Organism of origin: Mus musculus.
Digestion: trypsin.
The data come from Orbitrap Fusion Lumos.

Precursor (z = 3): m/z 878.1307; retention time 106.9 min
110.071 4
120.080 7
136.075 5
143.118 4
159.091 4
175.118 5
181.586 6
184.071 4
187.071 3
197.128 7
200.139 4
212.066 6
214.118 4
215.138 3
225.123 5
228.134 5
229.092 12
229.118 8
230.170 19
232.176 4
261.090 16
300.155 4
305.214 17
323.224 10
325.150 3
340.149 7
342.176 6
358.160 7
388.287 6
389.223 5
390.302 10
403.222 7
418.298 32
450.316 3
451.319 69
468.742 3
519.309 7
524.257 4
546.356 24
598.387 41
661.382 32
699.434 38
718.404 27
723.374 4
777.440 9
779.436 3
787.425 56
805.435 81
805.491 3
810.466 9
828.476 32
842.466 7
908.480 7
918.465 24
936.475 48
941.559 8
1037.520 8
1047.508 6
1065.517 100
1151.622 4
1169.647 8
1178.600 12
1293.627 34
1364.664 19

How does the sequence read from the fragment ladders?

Taking the precursor at m/z 878.1307 with its charge of 3+, we get a neutral mass of 2631.370 Da.

The y series goes from the C-terminus, and its starting value is water plus a proton (19.018):
y1 451.319: +432.301 = K(+304.21)
y2 598.387: +147.068 = F
y3 699.434: +101.047 = T
y4 828.476: +129.042 = E
y5 941.559: +113.083 = L/I
y7 1169.647: +228.088 = a gap that could be M + P, or N + N
What remains between the final y ion and the whole peptide (MH+)? 1462.73 = a stretch of undetermined residues

b ions, from the N-terminus, starting at a proton (1.007):
b1 418.298: +417.291 = L/I with the terminal +304.21
b2 546.356: +128.058 = Q
b3 661.382: +115.026 = D
b4 718.404: +57.022 = G
b5 805.435: +87.031 = S
b6 936.475: +131.040 = M
b7 1065.517: +129.042 = E
b8 1178.600: +113.083 = L/I
b9 1293.627: +115.027 = D
b10 1364.664: +71.037 = A

b 1364.664 plus y 1169.647 differs from the neutral mass plus two protons by 99.07 = V

From these steps alone: [TMTpro]-LQDGSMELDAV{228.088}LETFK[TMTpro]. Leu and Ile weigh the same, so both are written L.

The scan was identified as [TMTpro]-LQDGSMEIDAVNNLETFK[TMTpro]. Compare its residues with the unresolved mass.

NN accounts for the 228.088 gap (calc. 228.086).
The peptide's calculated mass is 2631.371 Da.

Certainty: 99%
Ion assignments:
451.319  y1
598.387  y2
699.434  y3
828.476  y4
941.559  y5
1169.647  y7
418.298  b1
546.356  b2
661.382  b3
718.404  b4
805.435  b5
936.475  b6
1065.517  b7
1178.600  b8
1293.627  b9
1364.664  b10
810.466  y4-H2O
787.425  b5-H2O
918.465  b6-H2O
1047.508  b7-H2O
390.302  a1
777.440  a5
908.480  a6
1037.520  a7
187.071  int DA
200.139  int NL-CO
214.118  int VN
228.134  int NL
229.092  int NN
229.118  int ID
261.090  int ME
300.155  int IDA
340.149  int EID-H2O
342.176  int NNL
358.160  int EID
120.080  imm. F
305.214  cleaved tag